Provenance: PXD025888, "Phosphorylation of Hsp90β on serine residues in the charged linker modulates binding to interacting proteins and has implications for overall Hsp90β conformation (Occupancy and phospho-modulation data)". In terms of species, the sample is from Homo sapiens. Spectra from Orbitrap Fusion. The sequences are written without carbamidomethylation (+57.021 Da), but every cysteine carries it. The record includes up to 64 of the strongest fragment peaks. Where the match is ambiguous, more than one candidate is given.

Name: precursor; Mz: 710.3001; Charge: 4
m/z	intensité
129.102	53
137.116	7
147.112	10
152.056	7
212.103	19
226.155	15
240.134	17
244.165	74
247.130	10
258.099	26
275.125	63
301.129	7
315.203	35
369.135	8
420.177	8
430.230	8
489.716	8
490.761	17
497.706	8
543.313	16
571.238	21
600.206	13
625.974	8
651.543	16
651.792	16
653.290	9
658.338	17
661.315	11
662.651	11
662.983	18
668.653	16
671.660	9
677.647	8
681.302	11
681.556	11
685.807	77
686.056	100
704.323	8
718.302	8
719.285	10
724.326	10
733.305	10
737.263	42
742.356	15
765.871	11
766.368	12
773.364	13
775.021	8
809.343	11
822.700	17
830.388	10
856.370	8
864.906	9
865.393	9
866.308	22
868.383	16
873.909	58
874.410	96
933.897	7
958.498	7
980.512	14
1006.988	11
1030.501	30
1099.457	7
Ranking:
1) HHYDS[+79.9663]DEKSETRENGVTDDLDAPK (98%)
Mods: phosphorylation on S5
Theoretical neutral mass: 2837.1777 Da
Source protein: ATP-dependent RNA helicase DDX50 (DDX50, Q9BQ39)
Residues: 37-60
Measured neutral mass: 2837.171 Da
Order not fixed by the main ion series: Y3-D6, E7-K8, T11-N14, G15-V16
Fragment annotation:
mz,ion
129.102,y1-H2O
147.112,y1
226.155,y2-H2O
244.165,y2
247.130,a2
275.125,b2
301.129,internal HY
315.203,y3
369.135,b6-H3PO4^2
420.177,b3-H2O
430.230,y4
497.706,b8-H3PO4^2
543.313,y5
658.338,y6
668.653,y18^3
685.807,p-H3PO4^4
686.056,p-H3PO4^4+i
737.263,b6-H3PO4
765.871,y14^2
766.368,y14^2+i
773.364,y7
830.388,y15^2
864.906,y16-H2O^2
865.393,y16-NH3^2
866.308,b7-H3PO4
873.909,y16^2
874.410,y8
933.897,b16-H3PO4^2
1030.501,y10
1099.457,b19-H3PO4^2